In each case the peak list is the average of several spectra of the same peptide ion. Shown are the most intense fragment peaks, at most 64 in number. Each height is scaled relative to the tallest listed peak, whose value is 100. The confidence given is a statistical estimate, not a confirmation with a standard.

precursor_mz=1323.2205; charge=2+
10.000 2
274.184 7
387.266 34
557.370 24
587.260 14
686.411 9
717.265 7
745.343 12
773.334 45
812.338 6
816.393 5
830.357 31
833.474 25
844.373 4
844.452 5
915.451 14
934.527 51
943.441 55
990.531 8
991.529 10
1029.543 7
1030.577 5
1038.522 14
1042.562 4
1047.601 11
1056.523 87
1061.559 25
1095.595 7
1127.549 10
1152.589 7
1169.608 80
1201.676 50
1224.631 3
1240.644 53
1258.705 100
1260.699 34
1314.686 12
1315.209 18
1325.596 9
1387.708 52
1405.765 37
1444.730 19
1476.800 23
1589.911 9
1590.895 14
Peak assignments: 274.184 -> y2, 387.266 -> y3, 557.370 -> y5, 587.260 -> b6, 686.411 -> y6, 745.343 -> a7, 773.334 -> b7, 830.357 -> b8, 833.474 -> y7, 915.451 -> a9, 934.527 -> y8, 943.441 -> b9, 1030.577 -> y9-NH3, 1038.522 -> b10-H2O, 1047.601 -> y9, 1056.523 -> b10, 1169.608 -> b11, 1201.676 -> y11, 1240.644 -> b12, 1258.705 -> y12, 1314.686 -> prec-NH3^2, 1315.209 -> prec-NH3^2 M+1, 1387.708 -> b13, 1405.765 -> y13, 1444.730 -> b14, 1476.800 -> y14
Best hit: GAISEEWGLILAFGPGITFEGLLVR - 0.99
Calculated monoisotopic mass: 2644.4265 Da
Matched intensity: 84%
Order taken from the database: G1-E6, P15-G16, G21-L22, V24-R25

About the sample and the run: The sample was prepared from Zea mays. Peptides were fragmented with CID.